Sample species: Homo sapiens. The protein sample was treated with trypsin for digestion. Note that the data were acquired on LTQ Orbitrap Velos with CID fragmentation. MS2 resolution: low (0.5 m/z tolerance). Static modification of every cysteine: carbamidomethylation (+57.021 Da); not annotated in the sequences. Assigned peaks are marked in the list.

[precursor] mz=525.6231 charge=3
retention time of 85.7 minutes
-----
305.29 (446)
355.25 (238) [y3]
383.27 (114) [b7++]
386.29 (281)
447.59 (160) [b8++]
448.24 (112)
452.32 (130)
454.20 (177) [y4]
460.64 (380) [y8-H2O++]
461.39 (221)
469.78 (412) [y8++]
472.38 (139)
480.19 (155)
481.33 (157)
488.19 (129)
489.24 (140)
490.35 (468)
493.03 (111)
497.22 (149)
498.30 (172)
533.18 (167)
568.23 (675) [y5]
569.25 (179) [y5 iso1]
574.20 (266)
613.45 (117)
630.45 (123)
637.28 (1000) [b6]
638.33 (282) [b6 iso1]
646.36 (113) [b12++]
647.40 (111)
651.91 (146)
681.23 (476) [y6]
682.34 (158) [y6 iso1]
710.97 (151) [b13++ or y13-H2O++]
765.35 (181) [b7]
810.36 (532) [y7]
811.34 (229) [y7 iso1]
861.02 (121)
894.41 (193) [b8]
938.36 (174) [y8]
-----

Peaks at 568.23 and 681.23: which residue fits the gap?
A residue mass of 113.08, that of leucine or isoleucine (L/I), matches the observed gap of 113.00.

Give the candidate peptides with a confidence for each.
1) K(+8)GGSWIQEINVAEK(+8), confident, 99%

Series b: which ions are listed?
b6, b7, b8 and b12.